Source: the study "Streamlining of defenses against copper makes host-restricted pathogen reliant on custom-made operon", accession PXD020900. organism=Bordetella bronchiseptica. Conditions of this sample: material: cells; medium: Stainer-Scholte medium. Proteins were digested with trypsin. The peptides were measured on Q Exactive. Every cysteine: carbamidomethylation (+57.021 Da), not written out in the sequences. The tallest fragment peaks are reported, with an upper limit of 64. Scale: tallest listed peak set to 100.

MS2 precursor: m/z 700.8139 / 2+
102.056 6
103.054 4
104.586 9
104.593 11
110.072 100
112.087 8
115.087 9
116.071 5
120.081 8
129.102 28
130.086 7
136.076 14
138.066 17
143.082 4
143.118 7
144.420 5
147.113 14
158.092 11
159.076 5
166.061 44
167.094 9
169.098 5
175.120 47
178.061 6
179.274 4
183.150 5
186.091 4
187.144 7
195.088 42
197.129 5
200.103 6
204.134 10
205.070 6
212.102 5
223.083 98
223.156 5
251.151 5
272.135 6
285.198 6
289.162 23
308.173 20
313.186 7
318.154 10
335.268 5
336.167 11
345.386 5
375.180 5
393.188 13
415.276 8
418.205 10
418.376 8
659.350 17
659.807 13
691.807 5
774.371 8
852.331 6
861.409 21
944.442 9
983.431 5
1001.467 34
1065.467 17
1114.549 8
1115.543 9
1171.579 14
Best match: [Formyl]-HGLGM[Oxidation]SDQIENR
Confidence: fairly high
Modifications: formylation on the N-terminus and oxidation on M5
Theoretical neutral mass: 1399.6150 Da
Matched intensity: 71%
Bonds covered: 10 of 11
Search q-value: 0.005
Protein's organism: Bordetella bronchiseptica
Order not fixed by the main ion series: Q8-I9
Fragment ions: 102.056: immonium E, 110.072: immonium H, 112.087: immonium R-NH3, 138.066: a1, 158.092: y1-NH3, 166.061: b1, 175.120: y1, 195.088: a2, 205.070: b2-H2O, 223.083: b2, 272.135: y2-NH3, 289.162: y2, 308.173: a3, 318.154: b3-H2O, 336.167: b3, 375.180: b4-H2O, 393.188: b4, 418.205: y3, 659.350: y5, 691.807: parent-H2O^2+, 774.371: y6, 852.331: b8-H2O, 861.409: y7, 944.442: y8-CH4SO, 983.431: b9, 1001.467: y9-CH4SO, 1065.467: y9, 1114.549: y10-CH4SO, 1115.543: y10-CH4SO 13C, 1171.579: y11-CH4SO